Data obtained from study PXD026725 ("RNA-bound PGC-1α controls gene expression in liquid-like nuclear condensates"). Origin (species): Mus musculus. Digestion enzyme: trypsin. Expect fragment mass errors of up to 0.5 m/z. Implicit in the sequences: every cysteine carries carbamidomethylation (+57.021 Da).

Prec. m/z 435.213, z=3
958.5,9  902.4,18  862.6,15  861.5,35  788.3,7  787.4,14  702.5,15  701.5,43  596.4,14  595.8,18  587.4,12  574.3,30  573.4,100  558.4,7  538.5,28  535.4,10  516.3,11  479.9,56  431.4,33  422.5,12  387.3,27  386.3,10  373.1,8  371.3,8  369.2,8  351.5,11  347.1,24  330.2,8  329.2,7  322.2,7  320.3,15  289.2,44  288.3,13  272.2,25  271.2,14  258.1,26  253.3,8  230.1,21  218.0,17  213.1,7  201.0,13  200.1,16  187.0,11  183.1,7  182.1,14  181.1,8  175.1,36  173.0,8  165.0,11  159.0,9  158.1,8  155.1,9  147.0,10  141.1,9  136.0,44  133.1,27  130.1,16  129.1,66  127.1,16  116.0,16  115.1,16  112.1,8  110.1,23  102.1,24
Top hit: EPSTTSGGGQLNR 99%
PTMs: none
Chemical formula: C51H86N18O22
Share of listed intensity explained: 21%
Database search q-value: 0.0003
Species: Mus musculus
Order taken from the database: E1-T5, G9-Q10
Matched peaks: y1 +R 175.1, y2 +N 289.2, y5 +GQL 587.4, y7 +GG 701.5, y7^2+ 351.5, b5 516.3, b10 902.4, y1-NH3 158.1, y2-H2O 271.2, y2-NH3 272.2, a1 102.1, y7 iso1 702.5